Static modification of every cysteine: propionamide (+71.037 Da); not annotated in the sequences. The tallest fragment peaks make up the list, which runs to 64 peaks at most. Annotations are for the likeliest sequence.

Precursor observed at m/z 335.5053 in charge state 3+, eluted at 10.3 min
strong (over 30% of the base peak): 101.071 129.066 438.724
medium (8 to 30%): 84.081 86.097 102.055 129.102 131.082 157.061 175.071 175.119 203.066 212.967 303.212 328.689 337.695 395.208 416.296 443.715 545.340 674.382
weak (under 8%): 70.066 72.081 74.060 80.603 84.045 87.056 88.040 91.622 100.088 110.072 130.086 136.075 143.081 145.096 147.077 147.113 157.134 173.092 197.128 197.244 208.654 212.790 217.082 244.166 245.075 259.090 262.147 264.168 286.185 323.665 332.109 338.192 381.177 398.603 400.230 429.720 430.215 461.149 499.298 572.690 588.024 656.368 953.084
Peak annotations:
mz,ion
175.119,y1 +R
303.212,y2 +K
416.296,y3 +I
208.654,y3++
545.340,y4 +E
674.382,y5 +E
337.695,y5++
395.208,y6++ +D
438.724,y7++ +S
129.066,b2 +GA
286.185,y2-NH3
264.168,y4-H2O++
656.368,y5-H2O
328.689,y5-H2O++
429.720,y7-H2O++
430.215,y7-NH3++
101.071,a2
175.071,internal SD-CO
203.066,internal SD
217.082,internal DE-CO
245.075,internal DE
259.090,internal EE
332.109,internal SDE
461.149,internal SDEE
84.045,imm(E-H2O)
84.081,imm(K-NH3)
86.097,imm(L/I)
88.040,imm(D)
102.055,imm(E)
Candidates:
1. GASDEEIKR, high, 99%
Elemental formula: C40H69N13O17
Calculated monoisotopic mass: 1003.4934 Da
Bond coverage: 7 of 8
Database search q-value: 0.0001
Protein's organism: Bos taurus
Measured neutral mass: 1003.494 Da

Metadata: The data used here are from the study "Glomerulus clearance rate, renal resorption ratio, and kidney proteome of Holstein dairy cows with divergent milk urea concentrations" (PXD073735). The sample derives from Bos taurus. Sample details: strain: German Holstein; material: kidney cortex and medulla; medium: total mixed ration, 15% crude protein. Digested with trypsin. Instrument of acquisition: Q Exactive HF.